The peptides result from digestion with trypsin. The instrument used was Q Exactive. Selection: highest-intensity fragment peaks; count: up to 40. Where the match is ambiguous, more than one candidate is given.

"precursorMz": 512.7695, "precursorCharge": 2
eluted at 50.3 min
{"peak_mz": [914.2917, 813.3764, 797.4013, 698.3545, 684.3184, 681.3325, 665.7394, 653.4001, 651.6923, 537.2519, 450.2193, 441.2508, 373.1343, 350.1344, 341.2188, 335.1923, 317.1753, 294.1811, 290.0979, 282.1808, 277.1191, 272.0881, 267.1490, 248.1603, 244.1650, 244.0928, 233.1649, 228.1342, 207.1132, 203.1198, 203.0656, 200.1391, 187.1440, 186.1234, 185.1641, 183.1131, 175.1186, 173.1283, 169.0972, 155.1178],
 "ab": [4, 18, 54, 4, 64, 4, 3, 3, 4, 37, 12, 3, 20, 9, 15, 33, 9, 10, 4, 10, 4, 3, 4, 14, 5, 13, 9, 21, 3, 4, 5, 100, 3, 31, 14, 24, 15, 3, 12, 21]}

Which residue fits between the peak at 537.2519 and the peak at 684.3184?
Peak-to-peak difference 147.0665; matches phenylalanine (F), residue mass 147.0684.

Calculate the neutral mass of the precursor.
Taking the proton mass 1.00728 off the m/z and then multiplying by 2 gives 1023.524 Da.

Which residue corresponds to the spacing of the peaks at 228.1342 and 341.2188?
With a residue mass of 113.0841, leucine or isoleucine (L/I) matches the gap of 113.0846.

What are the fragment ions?
  200.1391 a2
  684.3184 y6
  797.4013 y7
  537.2519 y5
  335.1923 y3
  228.1342 b2
  341.2188 b3
  248.1603 y2
  450.2193 y4
  350.1344 int FSD
  203.0656 int SD
  290.0979 int SDS
  272.0881 int SDS-H2O

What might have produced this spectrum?
NLLFSDSTK
Assignment confidence: confident

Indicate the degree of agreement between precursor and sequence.
Theory gives m/z 512.7691; the error is then +0.8 ppm.